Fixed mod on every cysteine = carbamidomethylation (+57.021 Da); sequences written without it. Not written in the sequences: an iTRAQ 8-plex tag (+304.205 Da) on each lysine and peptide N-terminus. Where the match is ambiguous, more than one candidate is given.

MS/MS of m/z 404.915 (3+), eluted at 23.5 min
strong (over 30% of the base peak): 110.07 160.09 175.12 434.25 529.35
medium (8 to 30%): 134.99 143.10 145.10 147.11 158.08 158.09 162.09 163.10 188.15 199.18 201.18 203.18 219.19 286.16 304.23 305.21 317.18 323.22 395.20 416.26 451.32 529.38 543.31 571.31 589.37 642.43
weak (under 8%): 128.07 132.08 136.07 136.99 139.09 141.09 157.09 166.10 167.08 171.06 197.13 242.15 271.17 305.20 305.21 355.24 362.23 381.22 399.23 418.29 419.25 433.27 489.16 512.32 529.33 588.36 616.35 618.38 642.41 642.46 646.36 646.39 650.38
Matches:
1) EHLIQLR - near certain
Chemical formula: C47[13C]7H93N16[15N]O14
Calculated mass: 1211.7293 Da
Matched intensity: 37%
Cleavages seen: 5 of 6
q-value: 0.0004
Neutral mass: 1211.723 Da
Order not shown by the fragments: Q5-L6
Fragment matches: 110.07 (imm H), 158.09 (y1-NH3), 175.12 (y1), 271.17 (y2-NH3), 286.16 (b2^2), 399.23 (y3-NH3), 416.26 (y3), 434.25 (b1), 512.32 (y4-NH3), 529.35 (y4), 543.31 (a2), 571.31 (b2), 642.43 (y5)

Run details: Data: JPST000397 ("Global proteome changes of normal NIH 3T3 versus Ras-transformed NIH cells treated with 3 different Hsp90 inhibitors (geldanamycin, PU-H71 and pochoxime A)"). Sample source (organism): Mus musculus. Conditions of this sample: material: cultured fibroblast cells; time: 24 h treatment; medium: DMEM with 10% fetal bovine serum; mixed in run: normal NIH-3T3 and Ras-transformed NIH-3T3 cells treated with vehicle (DMSO), geldanamycin, PU-H71 or pochoxime A. The proteins underwent trypsin digestion. The instrument used was TripleTOF 5600.